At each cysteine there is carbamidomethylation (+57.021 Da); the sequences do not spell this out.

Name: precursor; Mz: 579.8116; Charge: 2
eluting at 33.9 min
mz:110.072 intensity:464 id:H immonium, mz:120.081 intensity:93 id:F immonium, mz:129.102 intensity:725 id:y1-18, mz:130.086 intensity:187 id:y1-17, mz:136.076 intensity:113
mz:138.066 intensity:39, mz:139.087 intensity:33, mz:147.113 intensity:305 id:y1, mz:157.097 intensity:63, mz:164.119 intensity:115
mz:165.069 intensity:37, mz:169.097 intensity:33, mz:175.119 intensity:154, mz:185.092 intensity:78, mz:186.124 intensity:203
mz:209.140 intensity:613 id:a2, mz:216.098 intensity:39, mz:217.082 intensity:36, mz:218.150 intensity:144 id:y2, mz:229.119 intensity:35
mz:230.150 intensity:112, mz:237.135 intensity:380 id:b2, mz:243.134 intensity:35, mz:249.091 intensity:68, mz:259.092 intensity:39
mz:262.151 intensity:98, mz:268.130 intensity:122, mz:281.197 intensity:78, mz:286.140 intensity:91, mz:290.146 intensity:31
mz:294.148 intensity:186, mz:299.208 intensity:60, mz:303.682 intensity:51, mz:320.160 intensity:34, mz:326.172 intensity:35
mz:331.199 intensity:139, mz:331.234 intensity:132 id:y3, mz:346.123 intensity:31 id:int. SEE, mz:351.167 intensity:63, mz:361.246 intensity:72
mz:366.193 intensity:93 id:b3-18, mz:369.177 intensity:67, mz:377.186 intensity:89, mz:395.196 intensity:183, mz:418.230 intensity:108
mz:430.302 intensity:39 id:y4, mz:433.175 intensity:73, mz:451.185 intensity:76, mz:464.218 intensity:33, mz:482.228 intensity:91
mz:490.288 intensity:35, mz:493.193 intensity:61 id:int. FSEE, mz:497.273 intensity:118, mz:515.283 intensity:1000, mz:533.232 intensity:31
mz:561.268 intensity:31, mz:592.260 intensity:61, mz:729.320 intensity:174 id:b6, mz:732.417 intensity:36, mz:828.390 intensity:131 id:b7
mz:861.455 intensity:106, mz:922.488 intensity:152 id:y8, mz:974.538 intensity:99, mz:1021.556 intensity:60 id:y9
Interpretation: HVFSEEVLAK
Est. probability: 99%
Mods: none
Chemical formula: C53H83N13O16
Precursor mass error: +0.5 ppm
Intensity explained: 46%
Cleavages seen: 6 of 9
From protein: Pentatricopeptide repeat-containing protein 2, mitochondrial (PTCD2, Q8WV60)
Protein positions: 308-317
Species: Homo sapiens
Observed mass: 1157.609 Da
Order not fixed by the main ion series: F3-E6
Likely co-fragmented peptide: GKIELEETIK, charge 2, m/z 580.33; its peaks: b2 186.124, b3 299.208, y3 361.246, y4 490.288, y6 732.417, y7 861.455, y8 974.538

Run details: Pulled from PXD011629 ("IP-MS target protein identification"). Sample details: material: SDS-PAGE gel band of immunoprecipitate; treatment: immunoprecipitation with monoclonal antibody; extract: antibody pull-down, in-gel digest. Digestion of the proteins employed trypsin. The data were collected using HCD fragmentation.